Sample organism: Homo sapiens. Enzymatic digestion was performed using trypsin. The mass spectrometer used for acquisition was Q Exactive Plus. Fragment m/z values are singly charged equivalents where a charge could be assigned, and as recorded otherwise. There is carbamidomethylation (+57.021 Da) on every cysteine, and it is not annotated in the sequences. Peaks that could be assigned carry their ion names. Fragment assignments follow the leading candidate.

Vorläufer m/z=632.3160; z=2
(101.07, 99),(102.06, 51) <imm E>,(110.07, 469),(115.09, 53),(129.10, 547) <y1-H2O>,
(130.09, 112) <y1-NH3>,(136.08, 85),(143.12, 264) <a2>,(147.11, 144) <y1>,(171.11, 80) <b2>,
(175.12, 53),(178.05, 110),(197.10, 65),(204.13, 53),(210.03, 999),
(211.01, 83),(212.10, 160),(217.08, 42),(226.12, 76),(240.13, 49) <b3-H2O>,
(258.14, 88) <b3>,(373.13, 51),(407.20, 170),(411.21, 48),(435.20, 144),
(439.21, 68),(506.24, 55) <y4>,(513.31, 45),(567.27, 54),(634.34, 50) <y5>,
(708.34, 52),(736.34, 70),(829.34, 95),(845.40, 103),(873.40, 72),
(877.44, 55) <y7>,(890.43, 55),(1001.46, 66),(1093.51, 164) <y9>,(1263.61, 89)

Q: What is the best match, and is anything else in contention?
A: GLSEGWKETEK (prob. 99%)

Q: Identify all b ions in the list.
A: b2 and b3.

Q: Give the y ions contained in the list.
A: y1, y4, y5, y7 and y9.

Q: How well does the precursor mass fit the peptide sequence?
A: Error in ppm: +2.5 (calculated m/z 632.3144).